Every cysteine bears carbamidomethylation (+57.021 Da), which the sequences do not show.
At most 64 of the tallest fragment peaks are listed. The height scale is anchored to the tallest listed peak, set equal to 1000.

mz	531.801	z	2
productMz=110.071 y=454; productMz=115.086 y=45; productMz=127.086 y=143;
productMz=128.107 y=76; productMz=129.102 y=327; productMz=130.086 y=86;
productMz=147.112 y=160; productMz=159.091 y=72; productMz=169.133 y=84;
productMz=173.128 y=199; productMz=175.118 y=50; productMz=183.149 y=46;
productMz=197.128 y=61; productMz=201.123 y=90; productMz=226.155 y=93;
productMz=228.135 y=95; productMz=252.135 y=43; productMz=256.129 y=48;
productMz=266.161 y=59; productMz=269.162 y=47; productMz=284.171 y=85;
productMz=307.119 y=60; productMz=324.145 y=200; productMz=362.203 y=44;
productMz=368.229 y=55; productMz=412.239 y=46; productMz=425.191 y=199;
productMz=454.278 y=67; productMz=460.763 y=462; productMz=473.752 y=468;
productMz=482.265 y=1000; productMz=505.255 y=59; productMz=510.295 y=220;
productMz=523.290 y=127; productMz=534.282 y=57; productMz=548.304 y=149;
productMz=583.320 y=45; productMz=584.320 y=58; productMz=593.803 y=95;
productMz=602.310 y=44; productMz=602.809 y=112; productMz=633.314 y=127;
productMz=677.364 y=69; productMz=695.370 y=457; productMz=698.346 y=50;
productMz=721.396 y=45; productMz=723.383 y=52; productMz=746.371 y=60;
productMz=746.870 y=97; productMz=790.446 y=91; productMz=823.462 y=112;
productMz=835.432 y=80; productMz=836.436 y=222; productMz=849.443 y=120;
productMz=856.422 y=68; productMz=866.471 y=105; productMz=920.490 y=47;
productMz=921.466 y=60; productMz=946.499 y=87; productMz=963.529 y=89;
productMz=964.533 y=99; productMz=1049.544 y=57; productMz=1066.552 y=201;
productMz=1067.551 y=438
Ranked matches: {"VPK[Carbamyl]FSVSGAK": 0.90}
Modified residues: carbamylation on K3
Chemical formula: C48H79N13O14
Theoretical neutral mass: 1061.5869 Da
Intensity explained: 43%
Bond coverage: 6 of 9
Organism: Homo sapiens
Neutral mass: 1061.587 Da
Matched peaks: 482.265 = y9++; 473.752 = y9-NH3++; 695.370 = y7; 129.102 = y1-H2O; 147.112 = y1; 548.304 = y6; 523.290 = p-NH3++; 849.443 = y8-NH3; 866.471 = y8; 964.533 = y9 isotope; 201.123 = y2-NH3; 963.529 = y9; 946.499 = y9-NH3; 130.086 = y1-NH3; 169.133 = a2; 677.364 = y7-H2O; 197.128 = b2; 584.320 = b5-H2O; 368.229 = b3; 362.203 = y4

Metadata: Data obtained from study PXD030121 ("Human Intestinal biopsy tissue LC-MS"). This one is from Homo sapiens. Sample details: material: colon biopsy tissue; clinical group: severe ulcerative colitis; treatment: none (no infliximab history). Cleaved with trypsin. Fragmentation was carried out by HCD, with Orbitrap Exploris 480 as the instrument.